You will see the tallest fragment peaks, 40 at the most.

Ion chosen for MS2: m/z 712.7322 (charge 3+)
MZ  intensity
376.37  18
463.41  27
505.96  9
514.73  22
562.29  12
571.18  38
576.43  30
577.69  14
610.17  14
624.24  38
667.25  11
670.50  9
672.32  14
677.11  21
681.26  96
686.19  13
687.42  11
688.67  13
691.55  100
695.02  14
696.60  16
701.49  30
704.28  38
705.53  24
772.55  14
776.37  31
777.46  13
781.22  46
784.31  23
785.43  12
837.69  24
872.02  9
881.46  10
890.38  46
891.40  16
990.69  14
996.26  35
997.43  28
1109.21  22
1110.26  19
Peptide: [TMT6plex]-LAQQNPDLHNAELSK[TMT6plex], almost certain, 99%
Modifications: a TMT 6/10/11-plex tag on the N-terminus and a TMT 6/10/11-plex tag on K15
Calculated monoisotopic mass: 2135.1741 Da
Mass error: +0.3 ppm
Explained intensity: 62%
Bonds covered: 11 of 14
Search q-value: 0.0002
Observed mass: 2135.175 Da
Order not shown by the fragments: L1-Q4
Peak labels: 681.26 b10 2+, 781.22 b12 2+, 890.38 y6, 624.24 b9 2+, 571.18 y8 2+, 996.26 b7, 776.37 y5, 576.43 y3, 997.43 b7 isotope, 463.41 y2, 705.53 y4, 837.69 b13 2+, 784.31 b5, 514.73 y7 2+, 677.11 y10 2+, 376.37 y1, 891.40 y6 isotope, 777.46 y5 isotope, 785.43 b5 isotope, 881.46 b6, 872.02 b14-H2O 2+, 670.50 b4

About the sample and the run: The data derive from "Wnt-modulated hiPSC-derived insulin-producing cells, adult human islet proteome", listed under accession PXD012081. Origin (species): Homo sapiens. Conditions of this sample: run type: fraction series; material: hiPSC-derived pancreatic endocrine cells and adult pancreatic islets (mixed in TMT pool); extract: basic pH reversed-phase peptide fraction. Digest: trypsin. Fragment spectra were generated by CID and measured on Orbitrap Fusion. Low-resolution MS/MS; allow 0.5 m/z on fragment masses.